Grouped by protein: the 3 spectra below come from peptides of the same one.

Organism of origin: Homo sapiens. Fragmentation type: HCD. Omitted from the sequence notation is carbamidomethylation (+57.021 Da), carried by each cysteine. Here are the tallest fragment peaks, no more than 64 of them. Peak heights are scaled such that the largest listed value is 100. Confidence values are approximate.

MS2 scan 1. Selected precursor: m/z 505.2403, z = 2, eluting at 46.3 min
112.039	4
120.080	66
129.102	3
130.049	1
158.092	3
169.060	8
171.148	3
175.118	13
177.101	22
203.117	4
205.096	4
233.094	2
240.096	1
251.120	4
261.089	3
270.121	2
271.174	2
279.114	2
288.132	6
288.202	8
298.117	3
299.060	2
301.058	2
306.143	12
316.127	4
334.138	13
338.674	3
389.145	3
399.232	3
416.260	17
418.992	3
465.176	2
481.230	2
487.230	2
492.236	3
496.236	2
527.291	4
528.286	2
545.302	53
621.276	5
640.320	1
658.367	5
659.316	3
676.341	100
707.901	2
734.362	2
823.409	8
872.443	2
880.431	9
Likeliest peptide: (+42.01)-SGFMEQLR
Probability: 99%
Explained peaks:
112.039	4	?
120.080	66	immonium F
129.102	3	?
130.049	1	b1
158.092	3	y1-NH3
169.060	8	b2-H2O
171.148	3	?
175.118	13	y1
177.101	22	int(GF-CO)
203.117	4	?
205.096	4	int(GF)
233.094	2	int(ME-CO)
240.096	1	?
251.120	4	int(FM-CO)
261.089	3	int(ME)
270.121	2	?
271.174	2	y2-NH3
279.114	2	int(FM)
288.132	6	?
288.202	8	y2
298.117	3	?
299.060	2	?
301.058	2	?
306.143	12	a3
316.127	4	b3-H2O
334.138	13	b3
338.674	3	y5²⁺
389.145	3	int(MEQ)
399.232	3	y3-NH3
416.260	17	y3
418.992	3	?
465.176	2	b4
481.230	2	?
487.230	2	?
492.236	3	?
496.236	2	precursor-H2O²⁺
527.291	4	y4-H2O
528.286	2	?
545.302	53	y4
621.276	5	?
640.320	1	?
658.367	5	?
659.316	3	y5-NH3
676.341	100	y5
707.901	2	?
734.362	2	?
823.409	8	y6
872.443	2	?
880.431	9	y7

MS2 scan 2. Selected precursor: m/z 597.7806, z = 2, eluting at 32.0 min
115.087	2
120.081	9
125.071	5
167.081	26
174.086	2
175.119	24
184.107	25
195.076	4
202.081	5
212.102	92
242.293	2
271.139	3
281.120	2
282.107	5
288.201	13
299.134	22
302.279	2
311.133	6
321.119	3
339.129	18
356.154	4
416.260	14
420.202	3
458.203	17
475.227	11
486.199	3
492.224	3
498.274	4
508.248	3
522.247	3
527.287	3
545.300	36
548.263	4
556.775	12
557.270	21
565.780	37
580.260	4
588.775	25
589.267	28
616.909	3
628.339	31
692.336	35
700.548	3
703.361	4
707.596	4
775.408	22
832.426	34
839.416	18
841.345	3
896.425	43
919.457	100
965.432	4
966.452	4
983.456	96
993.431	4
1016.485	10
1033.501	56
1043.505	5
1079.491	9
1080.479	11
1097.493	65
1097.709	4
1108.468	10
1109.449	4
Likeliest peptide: PNSGFM(+15.99)EQLR
Probability: 99%
Explained peaks:
115.087	2	?
120.081	9	immonium F
125.071	5	?
167.081	26	?
174.086	2	int(NS-CO)
175.119	24	y1
184.107	25	a2
195.076	4	b2-NH3
202.081	5	int(NS)
212.102	92	b2
242.293	2	?
271.139	3	a3
281.120	2	b3-H2O
282.107	5	b3-NH3
288.201	13	y2
299.134	22	b3
302.279	2	?
311.133	6	?
321.119	3	?
339.129	18	b4-NH3
356.154	4	b4
416.260	14	y3
420.202	3	y6²⁺
458.203	17	?
475.227	11	?
486.199	3	b5-NH3
492.224	3	?
498.274	4	?
508.248	3	?
522.247	3	?
527.287	3	y4-H2O
545.300	36	y4
548.263	4	?
556.775	12	?
557.270	21	?
565.780	37	precursor-CH4SO²⁺
580.260	4	?
588.775	25	precursor-H2O²⁺
589.267	28	precursor-NH3²⁺
616.909	3	?
628.339	31	y5-CH4SO
692.336	35	y5
700.548	3	?
703.361	4	?
707.596	4	?
775.408	22	y6-CH4SO
832.426	34	y7-CH4SO
839.416	18	?
841.345	3	?
896.425	43	y7
919.457	100	y8-CH4SO
965.432	4	?
966.452	4	?
983.456	96	y8
993.431	4	?
1016.485	10	?
1033.501	56	y9-CH4SO
1043.505	5	?
1079.491	9	y9-H2O
1080.479	11	y9-NH3
1097.493	65	y9
1097.709	4	?
1108.468	10	?
1109.449	4	?

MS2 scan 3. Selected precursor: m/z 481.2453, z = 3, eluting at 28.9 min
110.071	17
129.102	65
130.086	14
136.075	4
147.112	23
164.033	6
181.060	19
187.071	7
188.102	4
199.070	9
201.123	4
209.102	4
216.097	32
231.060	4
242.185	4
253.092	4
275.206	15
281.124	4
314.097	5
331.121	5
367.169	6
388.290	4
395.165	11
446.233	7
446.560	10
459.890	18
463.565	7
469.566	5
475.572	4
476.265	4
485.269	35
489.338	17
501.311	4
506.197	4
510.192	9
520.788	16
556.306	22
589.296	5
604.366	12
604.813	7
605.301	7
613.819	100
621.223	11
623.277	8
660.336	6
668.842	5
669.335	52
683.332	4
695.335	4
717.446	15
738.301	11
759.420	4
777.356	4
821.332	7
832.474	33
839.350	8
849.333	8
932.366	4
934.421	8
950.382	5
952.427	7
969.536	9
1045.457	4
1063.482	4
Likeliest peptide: SQDAAHDLDTLKK
Probability: 99%
Explained peaks:
110.071	17	immonium H
129.102	65	y1-H2O
130.086	14	y1-NH3
136.075	4	?
147.112	23	y1
164.033	6	?
181.060	19	?
187.071	7	int(DA)
188.102	4	a2
199.070	9	b2-NH3
201.123	4	?
209.102	4	int(AH)
216.097	32	b2
231.060	4	?
242.185	4	int(LK)
253.092	4	int(HD)
275.206	15	y2
281.124	4	?
314.097	5	b3-NH3
331.121	5	b3
367.169	6	?
388.290	4	y3
395.165	11	int(DAAH)
446.233	7	?
446.560	10	?
459.890	18	?
463.565	7	?
469.566	5	?
475.572	4	precursor-NH3³⁺
476.265	4	y8-H2O²⁺
485.269	35	y8²⁺
489.338	17	y4
501.311	4	?
506.197	4	?
510.192	9	?
520.788	16	y9²⁺
556.306	22	y10²⁺
589.296	5	?
604.366	12	y5
604.813	7	y11-H2O²⁺
605.301	7	y11-NH3²⁺
613.819	100	y11²⁺
621.223	11	?
623.277	8	?
660.336	6	?
668.842	5	y12-H2O²⁺
669.335	52	y12-NH3²⁺
683.332	4	?
695.335	4	?
717.446	15	y6
738.301	11	?
759.420	4	?
777.356	4	?
821.332	7	b8-NH3
832.474	33	y7
839.350	8	?
849.333	8	?
932.366	4	?
934.421	8	?
950.382	5	?
952.427	7	?
969.536	9	y8
1045.457	4	?
1063.482	4	?

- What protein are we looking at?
  Dual specificity protein phosphatase 19 (DUSP19, Q8WTR2).

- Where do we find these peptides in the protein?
  SQDAAHDLDTLKK (77-89), PNSGFMEQLR (189-198), SGFMEQLR (191-198).

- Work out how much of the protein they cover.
  23 of 217 amino acid residues (11%).